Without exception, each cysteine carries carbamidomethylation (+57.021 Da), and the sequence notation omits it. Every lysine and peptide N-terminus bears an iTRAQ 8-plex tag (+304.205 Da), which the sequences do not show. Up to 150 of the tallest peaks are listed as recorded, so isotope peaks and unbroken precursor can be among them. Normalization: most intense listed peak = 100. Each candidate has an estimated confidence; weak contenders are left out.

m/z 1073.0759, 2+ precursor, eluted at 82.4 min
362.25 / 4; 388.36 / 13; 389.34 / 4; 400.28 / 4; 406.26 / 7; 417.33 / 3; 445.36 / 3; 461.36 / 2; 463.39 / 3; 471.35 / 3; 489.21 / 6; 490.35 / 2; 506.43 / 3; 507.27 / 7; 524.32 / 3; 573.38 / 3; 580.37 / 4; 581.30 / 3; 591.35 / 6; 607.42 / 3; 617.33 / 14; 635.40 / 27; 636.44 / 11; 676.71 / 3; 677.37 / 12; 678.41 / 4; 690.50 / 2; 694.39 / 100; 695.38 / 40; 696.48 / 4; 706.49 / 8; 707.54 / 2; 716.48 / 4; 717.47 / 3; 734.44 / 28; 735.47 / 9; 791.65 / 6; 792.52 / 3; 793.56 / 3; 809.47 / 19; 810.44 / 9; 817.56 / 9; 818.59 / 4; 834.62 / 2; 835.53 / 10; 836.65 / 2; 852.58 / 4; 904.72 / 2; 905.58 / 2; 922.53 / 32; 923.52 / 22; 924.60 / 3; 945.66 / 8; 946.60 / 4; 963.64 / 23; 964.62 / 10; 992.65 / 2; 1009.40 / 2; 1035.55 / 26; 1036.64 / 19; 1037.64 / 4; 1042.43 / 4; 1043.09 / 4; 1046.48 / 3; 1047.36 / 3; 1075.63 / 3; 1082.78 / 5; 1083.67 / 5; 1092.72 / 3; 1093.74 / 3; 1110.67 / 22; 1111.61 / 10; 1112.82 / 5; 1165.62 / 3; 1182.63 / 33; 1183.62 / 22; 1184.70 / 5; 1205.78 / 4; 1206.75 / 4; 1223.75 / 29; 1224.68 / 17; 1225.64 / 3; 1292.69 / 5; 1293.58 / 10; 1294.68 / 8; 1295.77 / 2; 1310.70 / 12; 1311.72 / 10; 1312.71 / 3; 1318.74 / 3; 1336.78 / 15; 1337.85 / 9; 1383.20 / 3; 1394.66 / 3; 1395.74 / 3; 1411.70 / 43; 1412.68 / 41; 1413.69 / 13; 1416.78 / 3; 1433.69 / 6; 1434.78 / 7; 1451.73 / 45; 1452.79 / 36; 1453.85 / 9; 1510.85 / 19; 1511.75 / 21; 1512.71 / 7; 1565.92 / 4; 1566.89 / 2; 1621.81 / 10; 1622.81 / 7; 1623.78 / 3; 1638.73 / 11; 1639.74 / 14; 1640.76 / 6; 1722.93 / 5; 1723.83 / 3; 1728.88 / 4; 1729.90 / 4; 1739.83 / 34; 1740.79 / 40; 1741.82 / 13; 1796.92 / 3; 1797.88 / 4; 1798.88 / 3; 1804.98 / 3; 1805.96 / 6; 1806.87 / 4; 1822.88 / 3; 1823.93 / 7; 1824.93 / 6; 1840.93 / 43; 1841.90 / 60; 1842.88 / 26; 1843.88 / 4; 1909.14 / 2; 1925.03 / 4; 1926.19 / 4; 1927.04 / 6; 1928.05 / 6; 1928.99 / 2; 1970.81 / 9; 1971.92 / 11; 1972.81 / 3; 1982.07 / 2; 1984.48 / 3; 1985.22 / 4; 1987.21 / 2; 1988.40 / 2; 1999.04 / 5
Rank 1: TTQVTQFILDNYIER
Conf.: almost certain, 99%
PTMs: only the fixed ones
Share of listed intensity explained: 75%
Bonds covered: 13 of 14
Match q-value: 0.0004
Protein: ATP-dependent DNA/RNA helicase DHX36 (Dhx36, D4A2Z8)
Residues: 229-243
Observed mass: 2144.137 Da
Order not fixed by the main ion series: E14-R15
Assigned peaks: y3-NH3 (400.28), b1 (406.26), y3 (417.33), b2 (507.27), y4 (580.37), a3 (607.42), b3-H2O (617.33), b3 (635.40), b3 iso1 (636.44), y5-NH3 (677.37), y5-NH3 iso1 (678.41), y5 (694.39), y5 iso1 (695.38), b4-H2O (716.48), b4 (734.44), b4 iso1 (735.47), y6 (809.47), y6 iso1 (810.44), b5-H2O (817.56), b5 (835.53), b5 iso1 (836.65), y7 (922.53), y7 iso1 (923.52), b6-H2O (945.66), b6 (963.64), b6 iso1 (964.62), y8 (1035.55), y8 iso1 (1036.64), b7-H2O (1092.72), b7 (1110.67), b7 iso1 (1111.61), y9-NH3 (1165.62), y9 (1182.63), y9 iso1 (1183.62), b8-H2O (1205.78), b8-NH3 (1206.75), b8 (1223.75), b8 iso1 (1224.68), y10-H2O (1292.69), y10-NH3 (1293.58), y10-NH3 iso1 (1294.68), y10 (1310.70), y10 iso1 (1311.72), b9-H2O (1318.74), b9 (1336.78), b9 iso1 (1337.85), y11 (1411.70), y11 iso1 (1412.68), b10-NH3 (1434.78), b10 (1451.73), b10 iso1 (1452.79), y12 (1510.85), y12 iso1 (1511.75), b11 (1565.92), b11 iso1 (1566.89), y13-NH3 (1621.81), y13-NH3 iso1 (1622.81), y13 (1638.73), y13 iso1 (1639.74), y14-NH3 (1722.93), y14-NH3 iso1 (1723.83), b12 (1728.88), b12 iso1 (1729.90), y14 (1739.83), y14 iso1 (1740.79), b13-H2O (1823.93), b13 (1841.90), b13 iso1 (1842.88)

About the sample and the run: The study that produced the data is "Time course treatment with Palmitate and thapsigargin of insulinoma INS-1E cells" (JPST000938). The sample material stems from Rattus rattus. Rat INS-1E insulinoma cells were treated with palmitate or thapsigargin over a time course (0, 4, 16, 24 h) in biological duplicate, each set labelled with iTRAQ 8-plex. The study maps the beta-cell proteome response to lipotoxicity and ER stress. Sample conditions: material: INS-1E insulinoma cells; strain: INS-1E. Digested with trypsin. Fragmentation by CID; spectra measured on LTQ Orbitrap Velos. MS2 resolution: low (0.5 m/z tolerance).